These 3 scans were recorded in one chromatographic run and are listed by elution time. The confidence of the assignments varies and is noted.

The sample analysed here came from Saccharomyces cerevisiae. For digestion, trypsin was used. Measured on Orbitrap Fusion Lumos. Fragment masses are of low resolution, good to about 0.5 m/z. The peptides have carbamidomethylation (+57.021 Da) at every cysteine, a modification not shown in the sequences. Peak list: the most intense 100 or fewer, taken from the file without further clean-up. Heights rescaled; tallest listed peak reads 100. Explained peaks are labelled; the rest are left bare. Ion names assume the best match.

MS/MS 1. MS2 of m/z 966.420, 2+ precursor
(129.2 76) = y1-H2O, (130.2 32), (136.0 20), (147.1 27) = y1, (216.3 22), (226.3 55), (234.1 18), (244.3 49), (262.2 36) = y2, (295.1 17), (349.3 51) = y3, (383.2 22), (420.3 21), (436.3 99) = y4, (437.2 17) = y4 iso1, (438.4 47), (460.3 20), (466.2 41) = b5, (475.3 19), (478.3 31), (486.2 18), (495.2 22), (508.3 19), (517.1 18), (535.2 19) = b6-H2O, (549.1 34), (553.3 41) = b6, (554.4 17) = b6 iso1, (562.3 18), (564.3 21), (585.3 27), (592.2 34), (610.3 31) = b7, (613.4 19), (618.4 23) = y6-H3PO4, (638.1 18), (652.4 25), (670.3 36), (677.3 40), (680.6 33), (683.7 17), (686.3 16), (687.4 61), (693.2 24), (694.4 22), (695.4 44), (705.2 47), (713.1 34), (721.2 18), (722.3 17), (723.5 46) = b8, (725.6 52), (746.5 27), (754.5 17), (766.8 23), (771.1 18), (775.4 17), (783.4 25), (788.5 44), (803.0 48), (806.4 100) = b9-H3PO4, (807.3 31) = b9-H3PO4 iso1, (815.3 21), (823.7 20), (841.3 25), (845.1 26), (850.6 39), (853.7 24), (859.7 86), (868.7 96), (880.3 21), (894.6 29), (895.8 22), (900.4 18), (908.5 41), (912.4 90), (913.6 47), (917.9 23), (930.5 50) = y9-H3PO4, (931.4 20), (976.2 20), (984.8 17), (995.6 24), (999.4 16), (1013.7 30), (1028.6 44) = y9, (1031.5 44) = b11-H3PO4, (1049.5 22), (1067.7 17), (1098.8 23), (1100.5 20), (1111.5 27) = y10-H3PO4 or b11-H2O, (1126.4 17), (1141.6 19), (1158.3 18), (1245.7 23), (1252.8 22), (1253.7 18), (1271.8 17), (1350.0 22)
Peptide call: IGGTHSGLT(+79.97)PQSS(+79.97)ISSDK [0.65]; IGGTHSGLT(+79.97)PQS(+79.97)SISSDK [0.25]
The doubt is over which residue is modified.
Precursor neutral mass: 1930.825 Da

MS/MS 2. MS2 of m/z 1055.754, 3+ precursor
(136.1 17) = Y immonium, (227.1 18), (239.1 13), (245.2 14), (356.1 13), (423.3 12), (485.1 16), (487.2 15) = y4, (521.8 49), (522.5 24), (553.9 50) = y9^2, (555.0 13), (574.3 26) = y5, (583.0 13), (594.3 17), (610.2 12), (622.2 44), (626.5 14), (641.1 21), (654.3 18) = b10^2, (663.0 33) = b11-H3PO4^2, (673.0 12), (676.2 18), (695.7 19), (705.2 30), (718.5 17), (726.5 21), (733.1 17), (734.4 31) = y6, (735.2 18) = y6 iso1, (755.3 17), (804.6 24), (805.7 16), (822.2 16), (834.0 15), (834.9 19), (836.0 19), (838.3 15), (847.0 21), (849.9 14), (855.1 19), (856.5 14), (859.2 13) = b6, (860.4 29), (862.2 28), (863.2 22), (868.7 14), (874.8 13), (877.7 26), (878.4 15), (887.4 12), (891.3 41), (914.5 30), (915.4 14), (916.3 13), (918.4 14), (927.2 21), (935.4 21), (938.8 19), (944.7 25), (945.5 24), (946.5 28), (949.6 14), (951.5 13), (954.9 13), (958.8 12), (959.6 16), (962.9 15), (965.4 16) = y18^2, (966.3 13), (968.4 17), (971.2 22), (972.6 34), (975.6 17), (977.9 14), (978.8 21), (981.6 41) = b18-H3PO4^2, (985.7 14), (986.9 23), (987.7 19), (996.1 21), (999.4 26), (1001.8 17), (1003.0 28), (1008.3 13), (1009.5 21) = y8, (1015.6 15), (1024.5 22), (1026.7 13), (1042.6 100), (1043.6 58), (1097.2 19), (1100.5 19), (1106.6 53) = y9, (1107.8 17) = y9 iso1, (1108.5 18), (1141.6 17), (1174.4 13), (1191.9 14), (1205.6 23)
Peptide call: S(+79.97)DEEHT(+79.97)FETADAGSSATYPM(+15.99)QCSALRK [0.85]
Calculated mass: 3164.2141 Da
Precursor neutral mass: 3164.240 Da
Order not fixed by the main ion series: S1-T6, F7-T9, D11-Y18, M20-Q21, A24-K27

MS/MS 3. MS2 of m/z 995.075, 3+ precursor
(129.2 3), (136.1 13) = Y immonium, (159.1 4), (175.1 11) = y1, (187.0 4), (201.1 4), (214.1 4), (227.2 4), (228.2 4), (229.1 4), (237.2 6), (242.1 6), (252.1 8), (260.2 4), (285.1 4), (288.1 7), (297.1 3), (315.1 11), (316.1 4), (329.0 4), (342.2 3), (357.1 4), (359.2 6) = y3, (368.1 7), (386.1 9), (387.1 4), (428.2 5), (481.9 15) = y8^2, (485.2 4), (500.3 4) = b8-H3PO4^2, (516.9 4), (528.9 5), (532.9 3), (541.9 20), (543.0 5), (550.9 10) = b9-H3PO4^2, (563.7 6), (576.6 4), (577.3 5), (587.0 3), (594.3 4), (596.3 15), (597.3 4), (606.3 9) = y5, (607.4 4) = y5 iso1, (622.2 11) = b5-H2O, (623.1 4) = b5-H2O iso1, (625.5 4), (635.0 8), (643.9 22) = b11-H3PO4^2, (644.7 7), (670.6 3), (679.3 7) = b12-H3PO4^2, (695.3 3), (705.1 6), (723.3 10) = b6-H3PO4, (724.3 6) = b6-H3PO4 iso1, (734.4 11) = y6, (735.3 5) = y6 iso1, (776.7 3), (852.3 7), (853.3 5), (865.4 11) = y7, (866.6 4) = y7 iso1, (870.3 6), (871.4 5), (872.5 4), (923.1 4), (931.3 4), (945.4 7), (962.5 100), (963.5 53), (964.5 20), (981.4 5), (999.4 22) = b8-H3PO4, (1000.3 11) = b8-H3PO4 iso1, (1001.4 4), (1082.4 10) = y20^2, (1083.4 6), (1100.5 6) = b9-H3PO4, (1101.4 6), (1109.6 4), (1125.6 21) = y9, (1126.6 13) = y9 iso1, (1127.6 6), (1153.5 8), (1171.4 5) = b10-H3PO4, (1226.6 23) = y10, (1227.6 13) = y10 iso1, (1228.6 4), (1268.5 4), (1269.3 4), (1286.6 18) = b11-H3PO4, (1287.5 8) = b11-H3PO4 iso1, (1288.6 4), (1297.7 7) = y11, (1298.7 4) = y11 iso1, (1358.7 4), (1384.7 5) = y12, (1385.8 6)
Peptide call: (+42.01)-SDEEHT(+79.97)FETADAGSSATYPMQCSALR [0.50]; (+42.01)-S(+79.97)DEEHTFETADAGSSATYPMQCSALR [0.30]; (+42.01)-SDEEHTFET(+79.97)ADAGSSATYPMQCSALR [0.15]
The doubt is over which residue is modified.
Precursor neutral mass: 2982.203 Da